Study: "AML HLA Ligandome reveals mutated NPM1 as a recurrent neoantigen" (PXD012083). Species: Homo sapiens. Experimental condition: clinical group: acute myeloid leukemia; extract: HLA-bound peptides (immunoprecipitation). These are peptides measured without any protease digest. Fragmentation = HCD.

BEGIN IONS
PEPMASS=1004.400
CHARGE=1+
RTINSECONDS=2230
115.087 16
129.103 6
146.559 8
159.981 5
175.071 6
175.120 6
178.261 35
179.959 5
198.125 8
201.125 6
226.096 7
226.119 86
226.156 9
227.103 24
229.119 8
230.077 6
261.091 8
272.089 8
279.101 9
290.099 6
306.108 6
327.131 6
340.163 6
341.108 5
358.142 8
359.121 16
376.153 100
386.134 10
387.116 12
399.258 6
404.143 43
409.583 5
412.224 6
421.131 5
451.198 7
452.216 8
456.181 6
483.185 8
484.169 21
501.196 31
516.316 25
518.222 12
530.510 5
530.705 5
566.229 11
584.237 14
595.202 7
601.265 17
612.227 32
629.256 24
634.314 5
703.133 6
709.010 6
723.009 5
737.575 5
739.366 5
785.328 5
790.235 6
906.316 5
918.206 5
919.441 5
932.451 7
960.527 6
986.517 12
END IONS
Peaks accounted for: 279.101 y2+, 376.153 y3+, 601.265 y5+, 175.071 b2+, 290.099 b3+, 404.143 b4+, 501.196 b5+, 629.256 b6+, 261.091 y2-H2O+, 358.142 y3-H2O+, 584.237 y5-NH3+, 386.134 b4-H2O+, 387.116 b4-NH3+, 483.185 b5-H2O+, 484.169 b5-NH3+, 612.227 b6-NH3+, 198.125 internal-PQ-CO, 226.119 internal-PQ, 227.103 internal-PE, 230.077 internal-DN, 327.131 internal-DNP, 340.163 internal-NPQ, 452.216 internal-PQPE
Top hit: SSDNPQPEM
Chance of being right: 99%
Molecular formula: C39H61N11O18S | Explained intensity: 60% | Bonds covered: 6 of 8 | Protein match: Segment polarity protein dishevelled homolog DVL-2 (DVL2, O14641) | Protein's organism: Homo sapiens | Neutral mass: 1003.393 Da